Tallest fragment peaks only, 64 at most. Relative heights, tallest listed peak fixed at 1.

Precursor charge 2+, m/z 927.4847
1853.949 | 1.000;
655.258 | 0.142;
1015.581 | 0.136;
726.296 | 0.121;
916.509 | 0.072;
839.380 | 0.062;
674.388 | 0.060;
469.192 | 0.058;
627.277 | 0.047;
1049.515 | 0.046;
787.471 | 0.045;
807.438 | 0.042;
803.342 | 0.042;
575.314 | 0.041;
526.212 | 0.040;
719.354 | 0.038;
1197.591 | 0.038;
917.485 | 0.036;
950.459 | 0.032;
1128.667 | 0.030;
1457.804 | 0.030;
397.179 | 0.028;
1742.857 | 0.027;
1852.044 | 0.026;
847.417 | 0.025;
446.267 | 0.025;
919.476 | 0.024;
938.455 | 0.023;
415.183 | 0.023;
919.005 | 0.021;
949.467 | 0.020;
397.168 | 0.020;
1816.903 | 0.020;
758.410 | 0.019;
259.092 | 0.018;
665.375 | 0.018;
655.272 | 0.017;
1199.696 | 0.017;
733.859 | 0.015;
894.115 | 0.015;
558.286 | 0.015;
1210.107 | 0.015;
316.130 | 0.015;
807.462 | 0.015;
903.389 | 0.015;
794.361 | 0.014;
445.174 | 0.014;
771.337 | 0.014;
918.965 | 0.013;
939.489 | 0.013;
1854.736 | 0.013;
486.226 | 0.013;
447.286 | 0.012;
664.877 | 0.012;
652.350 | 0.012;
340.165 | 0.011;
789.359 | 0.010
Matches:
1) [-18.0106]-EEVGEEAIVELVENGKK | fair
Fragment annotation: parent = 1853.949; b6 = 655.258; y9 = 1015.581; b7 = 726.296; y8 = 916.509; b8 = 839.380; y6 = 674.388; y7 = 787.471; y15^2+ = 807.438; y5 = 575.314; b5 = 526.212; y10 = 1128.667; y13 = 1457.804; y4 = 446.267; b9 = 938.455; int(EVGE) = 415.183; b4 = 397.168; y12^2+ isotope = 665.375; y11 = 1199.696; y5-NH3 = 558.286; parent-NH3^2+ = 918.965; y12^2+ = 664.877

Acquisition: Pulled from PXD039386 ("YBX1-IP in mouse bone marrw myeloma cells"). Derived from Mus musculus. The sample: material: bone marrow myeloma cells; treatment: immunoprecipitation with anti-YBX1 antibody; extract: YBX1 immunoprecipitate, in-gel trypsin digest. For digestion, trypsin was used. The mass spectrometer used was Q Exactive HF, with CID as the fragmentation method.